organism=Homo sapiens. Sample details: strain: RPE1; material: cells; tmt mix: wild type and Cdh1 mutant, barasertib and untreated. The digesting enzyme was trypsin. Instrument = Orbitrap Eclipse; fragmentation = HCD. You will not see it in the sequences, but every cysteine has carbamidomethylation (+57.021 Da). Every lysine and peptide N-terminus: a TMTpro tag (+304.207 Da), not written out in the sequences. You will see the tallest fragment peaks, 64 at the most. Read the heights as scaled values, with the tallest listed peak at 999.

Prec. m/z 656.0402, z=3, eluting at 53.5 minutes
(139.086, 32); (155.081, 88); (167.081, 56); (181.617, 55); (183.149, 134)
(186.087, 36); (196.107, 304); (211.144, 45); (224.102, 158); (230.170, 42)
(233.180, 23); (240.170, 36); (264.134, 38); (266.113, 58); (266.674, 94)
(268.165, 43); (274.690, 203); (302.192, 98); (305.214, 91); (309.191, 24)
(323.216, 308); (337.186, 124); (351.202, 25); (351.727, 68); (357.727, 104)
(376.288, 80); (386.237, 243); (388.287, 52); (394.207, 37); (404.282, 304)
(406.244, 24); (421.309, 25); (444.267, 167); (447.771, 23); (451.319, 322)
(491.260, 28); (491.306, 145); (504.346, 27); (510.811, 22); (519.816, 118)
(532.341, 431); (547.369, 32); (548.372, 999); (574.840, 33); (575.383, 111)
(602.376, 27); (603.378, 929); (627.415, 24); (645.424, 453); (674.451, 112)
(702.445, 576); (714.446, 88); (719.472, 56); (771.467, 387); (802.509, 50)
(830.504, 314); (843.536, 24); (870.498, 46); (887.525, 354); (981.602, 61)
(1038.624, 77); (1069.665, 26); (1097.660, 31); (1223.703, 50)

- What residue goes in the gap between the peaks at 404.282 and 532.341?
  Spacing 128.059 -> glutamine (Q), residue mass 128.059.

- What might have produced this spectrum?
  VQAVQGPLGS(ph)PPK, high, 99%

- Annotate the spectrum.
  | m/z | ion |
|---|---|
| 451.319 | y1+ |
| 548.372 | y2+ |
| 274.690 | y2++ |
| 645.424 | y3+ |
| 323.216 | y3++ |
| 404.282 | b1+ |
| 532.341 | b2+ |
| 603.378 | b3+ |
| 702.445 | b4+ |
| 830.504 | b5+ |
| 887.525 | b6+ |
| 1097.660 | b8+ |
| 627.415 | y3-H2O+ |
| 714.446 | y4-H3PO4+ |
| 357.727 | y4-H3PO4++ |
| 771.467 | y5-H3PO4+ |
| 386.237 | y5-H3PO4++ |
| 981.602 | y7-H3PO4+ |
| 491.306 | y7-H3PO4++ |
| 1038.624 | y8-H3PO4+ |
| 519.816 | y8-H3PO4++ |
| 870.498 | b6-NH3+ |
| 1223.703 | b10-H3PO4+ |
| 376.288 | a1+ |
| 504.346 | a2+ |
| 575.383 | a3+ |
| 674.451 | a4+ |
| 802.509 | a5+ |
| 1069.665 | a8+ |
| 155.081 | GP internal |
| 183.149 | PL-CO internal |
| 186.087 | QG internal |
| 211.144 | PL internal |
| 268.165 | GPL internal |
| 305.214 | intact tag |

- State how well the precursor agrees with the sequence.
  Error in ppm: +2.1 (calculated m/z 656.0388).